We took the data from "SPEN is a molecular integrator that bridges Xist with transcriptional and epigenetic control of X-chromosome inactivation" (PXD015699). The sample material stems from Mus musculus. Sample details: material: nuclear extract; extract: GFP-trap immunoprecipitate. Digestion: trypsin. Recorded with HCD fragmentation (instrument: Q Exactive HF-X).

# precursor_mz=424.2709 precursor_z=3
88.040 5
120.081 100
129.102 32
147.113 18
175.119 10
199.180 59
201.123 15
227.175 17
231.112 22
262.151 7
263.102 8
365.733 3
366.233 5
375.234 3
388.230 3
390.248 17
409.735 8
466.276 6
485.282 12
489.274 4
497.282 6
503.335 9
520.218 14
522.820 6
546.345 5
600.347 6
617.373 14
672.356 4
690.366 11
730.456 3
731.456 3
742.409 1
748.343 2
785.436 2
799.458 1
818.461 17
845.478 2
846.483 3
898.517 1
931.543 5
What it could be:
#1 ILLIKDESVLK (very high, 99%)
Elemental formula: C59H107N13O17
Calculated monoisotopic mass: 1269.7908 Da
Precursor mass error: +0.1 ppm
Explained intensity: 40%
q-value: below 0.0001
From protein: Zinc finger, C3H1-type containing (Zfc3h1, B2RT41)
Location: 841-851
Taxon: Mus musculus
Measured neutral mass: 1269.791 Da
Order not fixed by the main ion series: D6-L10
Fragment matches: 147.113: y1+; 690.366: y6+; 818.461: y7+; 409.735: y7++; 931.543: y8+; 466.276: y8++; 522.820: y9++; 227.175: b2+; 129.102: y1-H2O+; 672.356: y6-H2O+; 199.180: a2+; 88.040: immonium D